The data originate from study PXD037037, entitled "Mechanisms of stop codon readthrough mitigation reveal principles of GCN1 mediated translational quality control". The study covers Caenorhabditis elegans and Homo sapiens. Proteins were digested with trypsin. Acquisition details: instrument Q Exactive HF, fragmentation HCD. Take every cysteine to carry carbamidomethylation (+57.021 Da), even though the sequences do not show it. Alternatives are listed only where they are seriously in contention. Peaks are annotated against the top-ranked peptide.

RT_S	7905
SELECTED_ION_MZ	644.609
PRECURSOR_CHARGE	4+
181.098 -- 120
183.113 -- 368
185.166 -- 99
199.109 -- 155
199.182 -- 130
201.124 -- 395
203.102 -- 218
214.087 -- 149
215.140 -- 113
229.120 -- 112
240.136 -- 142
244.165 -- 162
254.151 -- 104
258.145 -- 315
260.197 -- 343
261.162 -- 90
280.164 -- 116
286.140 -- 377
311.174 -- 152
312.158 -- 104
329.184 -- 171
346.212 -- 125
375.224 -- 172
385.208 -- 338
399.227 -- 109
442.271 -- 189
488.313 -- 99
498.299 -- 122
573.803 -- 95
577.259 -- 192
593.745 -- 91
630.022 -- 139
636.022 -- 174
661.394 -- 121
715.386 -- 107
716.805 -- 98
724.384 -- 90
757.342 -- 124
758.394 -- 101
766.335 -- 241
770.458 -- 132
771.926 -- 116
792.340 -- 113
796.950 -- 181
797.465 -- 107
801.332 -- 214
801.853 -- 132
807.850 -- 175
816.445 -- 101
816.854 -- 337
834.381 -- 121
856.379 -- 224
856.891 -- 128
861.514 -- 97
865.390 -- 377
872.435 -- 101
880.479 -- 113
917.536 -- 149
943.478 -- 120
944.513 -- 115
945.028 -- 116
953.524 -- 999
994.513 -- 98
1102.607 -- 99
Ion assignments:
mz,ion
183.113,b2-H2O
201.124,b2
244.165,a3
254.151,b3-H2O
258.145,y2-NH3
286.140,N[Deamidated]GL internal
329.184,y3-NH3
346.212,y3
399.227,N[Deamidated]GLL internal
442.271,y4-NH3
636.022,y17+++
661.394,y6
796.950,y14++
861.514,y8
944.513,y17-H2O++
945.028,y17-NH3++
953.524,y17++
Top hit: VTAN[Deamidated]GLLPTDLRVPEHTVTTLAQK 0.40